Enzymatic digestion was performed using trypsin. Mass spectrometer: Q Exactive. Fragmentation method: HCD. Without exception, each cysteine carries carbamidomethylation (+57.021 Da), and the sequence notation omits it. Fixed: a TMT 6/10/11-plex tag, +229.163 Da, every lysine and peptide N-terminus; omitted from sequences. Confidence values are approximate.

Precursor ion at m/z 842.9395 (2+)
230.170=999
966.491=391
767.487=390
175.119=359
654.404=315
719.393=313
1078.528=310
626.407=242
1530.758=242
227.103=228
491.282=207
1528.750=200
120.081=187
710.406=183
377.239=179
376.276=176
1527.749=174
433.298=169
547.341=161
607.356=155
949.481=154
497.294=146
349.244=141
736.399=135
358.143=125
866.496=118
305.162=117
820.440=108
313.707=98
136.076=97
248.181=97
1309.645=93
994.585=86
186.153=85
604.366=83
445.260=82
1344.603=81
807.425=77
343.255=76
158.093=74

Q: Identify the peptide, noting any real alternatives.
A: FNLDTEELTAFR
Conf.: confident

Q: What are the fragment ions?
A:
120.081  imm. F
158.093  y1-NH3
175.119  y1
230.170  cleaved tag
305.162  y2-NH3
349.244  a1
377.239  b1
491.282  b2
604.366  b3
607.356  y5
719.393  b4
736.399  y6
820.440  b5
949.481  b6
966.491  y8
1078.528  b7

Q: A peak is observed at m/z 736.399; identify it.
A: The signal at m/z 736.399 corresponds to y6, namely the last 6 residues (ELTAFR), charge 1+.